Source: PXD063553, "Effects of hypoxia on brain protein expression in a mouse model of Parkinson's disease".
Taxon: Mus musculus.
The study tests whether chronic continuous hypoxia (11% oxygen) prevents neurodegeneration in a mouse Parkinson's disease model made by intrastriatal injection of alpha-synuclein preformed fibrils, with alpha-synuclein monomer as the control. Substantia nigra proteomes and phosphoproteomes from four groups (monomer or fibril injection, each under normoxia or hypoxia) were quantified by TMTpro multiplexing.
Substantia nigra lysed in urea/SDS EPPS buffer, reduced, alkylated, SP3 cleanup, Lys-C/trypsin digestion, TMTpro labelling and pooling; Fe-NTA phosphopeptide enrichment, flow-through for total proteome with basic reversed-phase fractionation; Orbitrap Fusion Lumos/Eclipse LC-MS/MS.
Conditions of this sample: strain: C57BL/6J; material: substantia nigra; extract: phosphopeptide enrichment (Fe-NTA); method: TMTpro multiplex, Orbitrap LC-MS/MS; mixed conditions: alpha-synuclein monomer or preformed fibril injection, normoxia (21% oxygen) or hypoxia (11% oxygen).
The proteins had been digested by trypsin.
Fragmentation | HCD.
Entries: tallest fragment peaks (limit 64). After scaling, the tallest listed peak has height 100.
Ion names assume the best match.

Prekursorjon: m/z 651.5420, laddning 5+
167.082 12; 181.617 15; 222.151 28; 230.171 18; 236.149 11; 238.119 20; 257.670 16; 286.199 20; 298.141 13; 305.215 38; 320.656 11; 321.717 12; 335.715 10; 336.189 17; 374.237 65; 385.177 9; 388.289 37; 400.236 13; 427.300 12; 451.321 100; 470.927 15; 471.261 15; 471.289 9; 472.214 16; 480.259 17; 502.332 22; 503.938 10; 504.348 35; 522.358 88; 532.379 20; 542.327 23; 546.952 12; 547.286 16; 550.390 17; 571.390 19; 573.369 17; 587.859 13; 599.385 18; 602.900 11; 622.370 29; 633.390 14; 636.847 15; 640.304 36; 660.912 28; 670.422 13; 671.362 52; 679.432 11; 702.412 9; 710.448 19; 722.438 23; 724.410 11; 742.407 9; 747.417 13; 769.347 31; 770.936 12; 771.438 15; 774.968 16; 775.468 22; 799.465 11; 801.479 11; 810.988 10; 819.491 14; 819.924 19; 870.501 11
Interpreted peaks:
m/z 451.321: y1 +K[TMTpro]
m/z 522.358: y2 +A
m/z 722.438: y4 +AE
m/z 819.491: y5 +P
m/z 472.214: b1 +[TMTpro]-S[Phospho]
m/z 640.304: b3 +PA
m/z 769.347: b4 +E
m/z 636.847: b6++ +AK[TMTpro]
m/z 504.348: y2-H2O
m/z 633.390: y3-H2O
m/z 801.479: y5-H2O
m/z 660.912: y7-H3PO4++
m/z 710.448: y8-H3PO4++
m/z 774.968: y9-H3PO4++
m/z 471.289: b2-H3PO4
m/z 542.327: b3-H3PO4
m/z 742.407: b5-H3PO4
m/z 587.859: b6-H3PO4++
m/z 819.924: b10-H3PO4++
m/z 298.141: internal-PAE
m/z 532.379: internal-VK[TMTpro]
m/z 305.215: cleaved tag
m/z 775.468: y9-H3PO4++ isotope
Match: [TMTpro]-S[Phospho]PAEAK[TMTpro]S[Phospho]PAEVK[TMTpro]S[Phospho]PAEAK[TMTpro]
Estimated probability: 99%
Other candidates: none found
Modifications: a TMTpro tag on the N-terminus, phosphorylation on S1, a TMTpro tag on K6, phosphorylation on S7, a TMTpro tag on K12, phosphorylation on S13 and a TMTpro tag on K18 | Molecular formula: C109[13C]28H232N25[15N]8O49P3 | Error: +4.4 ppm | Share of listed intensity explained: 46% | Organism: Mus musculus | Measured neutral mass: 3252.674 Da | Residues the ladder does not order: P2-A3, A5-K6, S7-S13, A15-E16